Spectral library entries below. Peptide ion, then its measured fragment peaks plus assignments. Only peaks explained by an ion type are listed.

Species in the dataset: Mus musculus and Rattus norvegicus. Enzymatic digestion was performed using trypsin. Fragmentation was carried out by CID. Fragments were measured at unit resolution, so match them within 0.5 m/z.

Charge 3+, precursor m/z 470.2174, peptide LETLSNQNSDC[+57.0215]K
215.09	31	a2
243.07	61	b2
307.07	37	y2
320.62	21	b6-H2O(2+)
344.08	23	b3
367.27	24	y6-H2O(2+)
376.16	50	y6(2+)
393.70	32	b7(2+)
422.20	40	y3
433.17	68	y7(2+)
509.18	93	y4
544.26	26	b5
583.71	69	y10(2+)
623.19	100	y5
658.31	26	b6
Confidence: almost certain